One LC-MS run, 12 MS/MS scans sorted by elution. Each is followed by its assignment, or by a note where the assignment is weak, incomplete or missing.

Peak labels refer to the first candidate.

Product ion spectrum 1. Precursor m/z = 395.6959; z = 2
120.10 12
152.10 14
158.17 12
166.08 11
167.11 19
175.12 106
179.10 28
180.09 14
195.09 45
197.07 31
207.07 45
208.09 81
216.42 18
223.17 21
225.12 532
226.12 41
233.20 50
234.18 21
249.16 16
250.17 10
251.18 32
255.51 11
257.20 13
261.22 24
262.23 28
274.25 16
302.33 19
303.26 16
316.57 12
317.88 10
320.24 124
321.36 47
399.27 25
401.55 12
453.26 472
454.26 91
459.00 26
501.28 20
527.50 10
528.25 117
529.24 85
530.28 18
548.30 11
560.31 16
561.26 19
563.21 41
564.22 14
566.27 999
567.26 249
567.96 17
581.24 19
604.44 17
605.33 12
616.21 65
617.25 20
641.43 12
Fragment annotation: no ion series assigned
First choice: no confident match

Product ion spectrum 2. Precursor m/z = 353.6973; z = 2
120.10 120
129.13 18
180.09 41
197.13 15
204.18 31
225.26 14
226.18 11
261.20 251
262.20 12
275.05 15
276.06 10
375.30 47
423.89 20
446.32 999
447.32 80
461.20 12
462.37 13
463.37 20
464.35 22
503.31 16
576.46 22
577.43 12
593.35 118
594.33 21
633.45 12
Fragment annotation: y2 204.18, b2 261.20, b4 375.30, y5 446.32, y5 isotope 447.32, b5 503.31
First choice: YPGGKGK (possible, 45%)

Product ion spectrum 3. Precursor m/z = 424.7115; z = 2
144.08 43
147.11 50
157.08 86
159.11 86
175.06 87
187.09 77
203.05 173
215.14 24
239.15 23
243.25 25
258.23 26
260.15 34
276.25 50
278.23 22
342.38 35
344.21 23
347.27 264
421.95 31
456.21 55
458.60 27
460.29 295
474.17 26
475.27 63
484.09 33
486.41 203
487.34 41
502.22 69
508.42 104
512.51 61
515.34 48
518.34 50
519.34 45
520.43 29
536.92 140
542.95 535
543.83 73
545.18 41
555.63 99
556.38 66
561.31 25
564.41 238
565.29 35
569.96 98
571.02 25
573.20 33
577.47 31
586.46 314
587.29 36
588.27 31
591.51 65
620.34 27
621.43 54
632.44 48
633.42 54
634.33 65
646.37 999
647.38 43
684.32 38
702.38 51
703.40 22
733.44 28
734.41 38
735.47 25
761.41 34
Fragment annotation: y1 147.11, imm. W 159.11, a2 175.06, b2 203.05, y2 276.25, y3 347.27, y4 460.29, b4 502.22, b5 573.20, y5 646.37, y5 isotope 647.38, b6-H2O 684.32, b6 702.38, b6 isotope 703.40, y6 761.41
First choice: SDWIAEK (probable, 95%)
Cleavages seen: 6 of 6
Taxon: Bdellovibrio bacteriovorus

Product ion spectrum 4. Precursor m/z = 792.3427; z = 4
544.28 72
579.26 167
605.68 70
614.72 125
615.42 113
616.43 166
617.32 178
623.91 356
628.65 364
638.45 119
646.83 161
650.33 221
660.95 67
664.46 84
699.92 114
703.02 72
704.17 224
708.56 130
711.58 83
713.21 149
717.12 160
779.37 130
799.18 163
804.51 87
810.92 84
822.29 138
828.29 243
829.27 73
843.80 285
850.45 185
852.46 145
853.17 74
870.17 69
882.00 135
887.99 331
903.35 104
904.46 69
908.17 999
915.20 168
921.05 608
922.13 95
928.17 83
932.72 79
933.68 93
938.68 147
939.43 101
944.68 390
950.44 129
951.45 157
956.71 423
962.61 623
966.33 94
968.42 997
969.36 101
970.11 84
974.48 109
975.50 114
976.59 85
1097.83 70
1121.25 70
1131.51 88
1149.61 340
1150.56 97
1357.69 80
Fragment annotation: no ion series assigned
First choice: no reliable match

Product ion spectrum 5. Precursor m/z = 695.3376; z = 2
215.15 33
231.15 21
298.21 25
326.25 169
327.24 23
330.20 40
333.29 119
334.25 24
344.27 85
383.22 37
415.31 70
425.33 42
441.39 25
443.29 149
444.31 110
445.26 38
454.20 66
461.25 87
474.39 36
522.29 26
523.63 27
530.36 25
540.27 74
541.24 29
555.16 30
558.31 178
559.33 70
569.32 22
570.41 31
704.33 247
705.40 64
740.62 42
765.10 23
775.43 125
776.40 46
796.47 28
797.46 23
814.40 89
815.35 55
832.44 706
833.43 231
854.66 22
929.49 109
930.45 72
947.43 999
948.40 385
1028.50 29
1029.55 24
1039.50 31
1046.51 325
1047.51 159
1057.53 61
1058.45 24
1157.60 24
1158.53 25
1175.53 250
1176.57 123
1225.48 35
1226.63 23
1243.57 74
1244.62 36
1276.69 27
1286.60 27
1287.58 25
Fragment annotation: no ion series assigned
First choice: unknown

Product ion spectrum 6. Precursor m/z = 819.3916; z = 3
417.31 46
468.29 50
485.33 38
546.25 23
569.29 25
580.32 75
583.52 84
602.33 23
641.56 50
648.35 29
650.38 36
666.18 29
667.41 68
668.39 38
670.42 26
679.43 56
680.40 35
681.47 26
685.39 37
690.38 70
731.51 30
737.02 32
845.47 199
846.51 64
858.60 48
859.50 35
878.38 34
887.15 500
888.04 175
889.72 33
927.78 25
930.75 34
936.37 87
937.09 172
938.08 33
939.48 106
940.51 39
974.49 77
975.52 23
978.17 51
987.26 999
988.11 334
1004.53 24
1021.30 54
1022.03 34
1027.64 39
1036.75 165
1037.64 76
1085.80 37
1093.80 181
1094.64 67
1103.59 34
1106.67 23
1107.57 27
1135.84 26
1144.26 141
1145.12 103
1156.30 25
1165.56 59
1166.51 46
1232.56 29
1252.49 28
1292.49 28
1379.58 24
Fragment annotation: no ion series assigned
First choice: no reliable match

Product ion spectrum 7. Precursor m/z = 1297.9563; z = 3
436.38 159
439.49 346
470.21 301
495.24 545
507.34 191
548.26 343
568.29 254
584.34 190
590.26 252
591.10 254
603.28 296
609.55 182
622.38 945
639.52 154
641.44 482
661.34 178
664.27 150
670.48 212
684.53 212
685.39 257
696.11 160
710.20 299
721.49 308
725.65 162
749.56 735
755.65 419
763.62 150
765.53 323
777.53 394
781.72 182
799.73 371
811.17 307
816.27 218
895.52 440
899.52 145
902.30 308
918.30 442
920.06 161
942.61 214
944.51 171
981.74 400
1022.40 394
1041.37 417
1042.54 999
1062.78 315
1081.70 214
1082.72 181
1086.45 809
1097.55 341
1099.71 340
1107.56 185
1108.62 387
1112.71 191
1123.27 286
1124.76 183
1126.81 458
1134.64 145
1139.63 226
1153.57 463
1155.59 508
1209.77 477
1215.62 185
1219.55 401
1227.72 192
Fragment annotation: no ion series assigned
First choice: unassigned

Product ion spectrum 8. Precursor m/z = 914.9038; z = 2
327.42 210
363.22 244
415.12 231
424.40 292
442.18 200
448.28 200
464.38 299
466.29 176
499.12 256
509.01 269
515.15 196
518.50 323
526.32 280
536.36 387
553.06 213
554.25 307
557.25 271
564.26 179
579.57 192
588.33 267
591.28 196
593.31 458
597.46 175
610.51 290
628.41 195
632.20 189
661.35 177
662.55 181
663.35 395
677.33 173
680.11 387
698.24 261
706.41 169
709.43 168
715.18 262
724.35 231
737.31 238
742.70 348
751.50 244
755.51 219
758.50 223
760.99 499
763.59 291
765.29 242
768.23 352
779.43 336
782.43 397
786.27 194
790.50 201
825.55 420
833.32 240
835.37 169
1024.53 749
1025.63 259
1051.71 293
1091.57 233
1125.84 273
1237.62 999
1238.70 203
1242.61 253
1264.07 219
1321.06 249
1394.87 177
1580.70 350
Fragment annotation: no ion series assigned
First choice: unassigned

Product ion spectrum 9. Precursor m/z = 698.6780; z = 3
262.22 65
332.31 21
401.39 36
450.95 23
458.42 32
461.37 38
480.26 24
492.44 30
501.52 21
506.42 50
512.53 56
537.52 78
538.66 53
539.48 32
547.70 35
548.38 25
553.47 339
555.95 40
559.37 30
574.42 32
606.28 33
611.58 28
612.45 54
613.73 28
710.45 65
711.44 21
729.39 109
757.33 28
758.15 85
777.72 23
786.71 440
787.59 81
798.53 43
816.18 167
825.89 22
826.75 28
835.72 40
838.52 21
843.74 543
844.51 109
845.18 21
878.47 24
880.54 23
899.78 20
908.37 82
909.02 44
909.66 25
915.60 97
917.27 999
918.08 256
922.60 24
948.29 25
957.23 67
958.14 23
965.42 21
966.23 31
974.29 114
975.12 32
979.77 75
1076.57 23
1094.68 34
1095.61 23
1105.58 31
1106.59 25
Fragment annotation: y4 332.31, y5 461.37, y10++ 537.52, y6 574.42, y14++ 758.15, y15++ 786.71, y16++ 843.74, y17-H2O++ or y17-NH3++ 908.37, y17++ 917.27
First choice: FNFNGENVVVERDIEGGAK (probable, 95%)
Cleavages seen: 8 of 18
Taxon: Bdellovibrio bacteriovorus

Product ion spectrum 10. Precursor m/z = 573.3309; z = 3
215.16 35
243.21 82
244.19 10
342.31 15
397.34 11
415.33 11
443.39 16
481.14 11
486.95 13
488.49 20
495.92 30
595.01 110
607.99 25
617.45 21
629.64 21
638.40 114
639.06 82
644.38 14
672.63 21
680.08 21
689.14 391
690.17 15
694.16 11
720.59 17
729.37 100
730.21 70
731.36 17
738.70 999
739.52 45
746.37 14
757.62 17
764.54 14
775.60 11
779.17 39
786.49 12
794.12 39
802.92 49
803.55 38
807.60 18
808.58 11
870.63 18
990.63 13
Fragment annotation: a2 215.16, b2 243.21, y9++ 495.92, y11++ 595.01, y12++ 638.40, y13-H2O++ 680.08, y13++ 689.14, y7-NH3 or y14-H2O++ 729.37, y14++ 738.70, y15-H2O++ 794.12, y15++ 802.92
First choice: LEVTSPTPFTLISGKK (confident, 98%)
Cleavages seen: 6 of 15
Taxon: Bdellovibrio bacteriovorus

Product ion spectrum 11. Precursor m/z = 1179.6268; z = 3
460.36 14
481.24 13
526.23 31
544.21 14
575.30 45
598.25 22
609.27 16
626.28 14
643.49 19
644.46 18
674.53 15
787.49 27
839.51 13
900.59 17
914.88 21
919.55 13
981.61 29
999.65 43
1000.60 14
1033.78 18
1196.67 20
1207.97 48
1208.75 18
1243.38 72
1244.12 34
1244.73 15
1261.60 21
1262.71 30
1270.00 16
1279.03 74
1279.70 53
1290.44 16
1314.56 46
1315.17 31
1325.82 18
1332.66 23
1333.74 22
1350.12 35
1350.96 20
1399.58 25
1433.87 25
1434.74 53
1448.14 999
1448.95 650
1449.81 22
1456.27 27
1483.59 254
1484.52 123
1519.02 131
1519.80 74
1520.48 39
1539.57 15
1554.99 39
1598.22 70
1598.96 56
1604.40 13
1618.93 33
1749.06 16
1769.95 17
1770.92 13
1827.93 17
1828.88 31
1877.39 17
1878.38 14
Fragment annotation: no ion series assigned
First choice: not identified

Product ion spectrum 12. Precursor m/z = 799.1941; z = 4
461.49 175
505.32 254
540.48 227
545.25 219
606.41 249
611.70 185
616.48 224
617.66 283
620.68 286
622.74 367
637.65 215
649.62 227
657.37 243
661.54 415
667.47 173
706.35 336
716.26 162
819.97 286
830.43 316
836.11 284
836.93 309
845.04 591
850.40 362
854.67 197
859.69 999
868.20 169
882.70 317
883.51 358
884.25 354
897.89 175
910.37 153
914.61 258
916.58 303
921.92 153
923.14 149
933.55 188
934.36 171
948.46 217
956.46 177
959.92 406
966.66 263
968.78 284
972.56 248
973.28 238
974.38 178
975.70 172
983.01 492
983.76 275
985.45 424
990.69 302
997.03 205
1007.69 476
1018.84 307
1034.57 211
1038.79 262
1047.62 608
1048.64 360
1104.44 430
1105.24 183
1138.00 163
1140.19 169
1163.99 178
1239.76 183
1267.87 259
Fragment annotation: no ion series assigned
First choice: none found

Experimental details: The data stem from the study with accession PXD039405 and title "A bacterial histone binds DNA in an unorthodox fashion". Sample conditions: organism: Bdellovibrio bacteriovorus; material: cells; extract: sucrose gradient top fraction (soluble cytosolic proteins); method: LTQ Orbitrap Velos, CID, 120 min stepped gradient. Digest: trypsin. Ions fragmented via CID. Fragments were measured at unit resolution, so match them within 0.5 m/z.